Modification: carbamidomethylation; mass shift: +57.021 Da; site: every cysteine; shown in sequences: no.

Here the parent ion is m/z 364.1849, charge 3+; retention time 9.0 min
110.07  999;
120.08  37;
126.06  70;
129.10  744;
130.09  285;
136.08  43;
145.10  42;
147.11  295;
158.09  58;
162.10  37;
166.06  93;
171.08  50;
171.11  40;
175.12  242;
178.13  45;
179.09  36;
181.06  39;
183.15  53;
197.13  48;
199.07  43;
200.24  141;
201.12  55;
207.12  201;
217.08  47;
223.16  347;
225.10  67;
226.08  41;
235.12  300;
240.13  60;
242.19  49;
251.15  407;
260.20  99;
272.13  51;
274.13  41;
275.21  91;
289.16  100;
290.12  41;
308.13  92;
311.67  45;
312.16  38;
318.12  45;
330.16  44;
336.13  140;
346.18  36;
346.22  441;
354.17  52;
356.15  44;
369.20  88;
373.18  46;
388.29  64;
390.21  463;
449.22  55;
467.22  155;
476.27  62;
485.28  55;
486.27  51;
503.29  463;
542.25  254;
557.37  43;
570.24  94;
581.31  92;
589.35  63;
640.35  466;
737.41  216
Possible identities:
* ESHPHLTNR (99%)
PTMs: none
Theoretical neutral mass: 1089.5316 Da
Error: +1.2 ppm
From protein: Pyruvate carboxylase (412876, A0A7M7H120)
Location: 1014-1022
Residues whose order the peaks leave open: E1-S2
Peaks accounted for: 175.12 [y1], 289.16 [y2], 390.21 [y3], 503.29 [y4], 640.35 [y5], 737.41 [y6], 369.20 [y6(2+)], 217.08 [b2], 158.09 [y1-NH3], 272.13 [y2-NH3], 373.18 [y3-NH3], 485.28 [y4-H2O], 486.27 [y4-NH3], 311.67 [y5-H2O(2+)], 199.07 [b2-H2O], 336.13 [b3-H2O], 570.24 [b5-H2O], 207.12 [HP-CO internal], 223.16 [HL-CO internal], 225.10 [SH internal], 235.12 [HP internal], 251.15 [HL internal], 110.07 [Imm-H]

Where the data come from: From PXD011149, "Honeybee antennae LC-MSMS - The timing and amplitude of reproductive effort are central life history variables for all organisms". Species: Apis mellifera. Nurse bee antennae homogenized in liquid nitrogen, urea/thiourea/CHAPS lysis, trypsin digestion, high pH reversed-phase fractionation into 7 fractions; nano-LC-MS/MS on Q Exactive HF with EASY-nLC 1200; label-free quantification in PEAKS. The protease used was trypsin.